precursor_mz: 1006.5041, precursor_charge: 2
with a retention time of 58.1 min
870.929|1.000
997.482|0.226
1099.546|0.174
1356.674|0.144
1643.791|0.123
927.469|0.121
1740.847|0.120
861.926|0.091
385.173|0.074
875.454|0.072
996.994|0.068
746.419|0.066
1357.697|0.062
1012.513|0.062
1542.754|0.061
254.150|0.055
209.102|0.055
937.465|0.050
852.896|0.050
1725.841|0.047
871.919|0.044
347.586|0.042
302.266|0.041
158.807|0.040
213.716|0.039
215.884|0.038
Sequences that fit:
1) ASLPTGEGSISHEEQKSVR - near certain
Mods: none | Precursor error: -1.7 ppm | Intensity explained: 73% | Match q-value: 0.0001 | Protein: MICOS complex subunit MIC25 (CHCHD6, Q9BRQ6) | Species: Homo sapiens | Order not shown by the fragments: A1-S2, G6-E7, G8-I10, E14-R19
Identified fragments: y6 746.42; y7 875.45; y8 1012.51; y9 1099.55; y12 1356.67; y14 1542.75; y15 1643.79; y16 1740.85; y16++ 870.93; y17++ 927.47; y16-H2O++ 861.93; b3-H2O 254.15; internal PTGE 385.17

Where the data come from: Species listed for the study: Homo sapiens and Mus musculus. Enzyme used for proteolysis: trypsin. For these measurements the instrument was Q Exactive.